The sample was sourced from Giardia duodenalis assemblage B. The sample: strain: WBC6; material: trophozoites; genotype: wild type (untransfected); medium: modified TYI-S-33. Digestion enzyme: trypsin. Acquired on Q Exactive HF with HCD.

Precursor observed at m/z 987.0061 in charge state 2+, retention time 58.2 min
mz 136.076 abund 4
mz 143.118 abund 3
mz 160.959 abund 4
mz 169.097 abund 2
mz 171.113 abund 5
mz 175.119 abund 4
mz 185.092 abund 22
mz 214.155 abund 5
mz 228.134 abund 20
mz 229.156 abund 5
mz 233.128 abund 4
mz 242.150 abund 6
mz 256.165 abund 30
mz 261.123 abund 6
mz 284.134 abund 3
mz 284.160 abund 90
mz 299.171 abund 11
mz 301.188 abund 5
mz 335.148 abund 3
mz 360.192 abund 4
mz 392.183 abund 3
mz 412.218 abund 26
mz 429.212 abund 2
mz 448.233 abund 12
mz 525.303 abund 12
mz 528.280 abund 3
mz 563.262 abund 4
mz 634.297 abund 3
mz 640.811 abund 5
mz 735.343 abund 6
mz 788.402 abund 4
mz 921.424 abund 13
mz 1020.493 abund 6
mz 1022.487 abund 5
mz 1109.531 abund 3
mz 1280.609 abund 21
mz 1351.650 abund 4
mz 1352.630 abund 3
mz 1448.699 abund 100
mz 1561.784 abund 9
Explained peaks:
ion	m/z
y1 +R	175.119
y2 +C[Carbamidomethyl]	335.148
y3 +I	448.233
y4 +D	563.262
y5 +A	634.297
y6 +T	735.343
y7 +W	921.424
y8 +V	1020.493
y10 +PY	1280.609
y10²⁺	640.811
y11 +A	1351.650
y12 +P	1448.699
y13 +L	1561.784
b2 +[Acetyl]-AA	185.092
b3 +V	284.160
b4 +Q	412.218
b5 +L	525.303
a3	256.165
int AV-CO	143.118
int PA	169.097
int AV	171.113
int QL-CO	214.155
int VQ	228.134
int PY-CO	233.128
int QL	242.150
int PY	261.123
int AVQ	299.171
int PYV	360.192
int PAPY	429.212
int PAPYV	528.280
imm. Y	136.076
Best hit: [Acetyl]-AAVQLPAPYVWTADIC[Carbamidomethyl]R (firm)
Modified residues: acetylation on the N-terminus and carbamidomethylation on C16
Monoisotopic mass: 1971.9877 Da
Intensity explained: 93%
Bond coverage: 14 of 16
Precursor neutral mass: 1971.998 Da
Stretches of unproven order: A1-A2, P8-Y9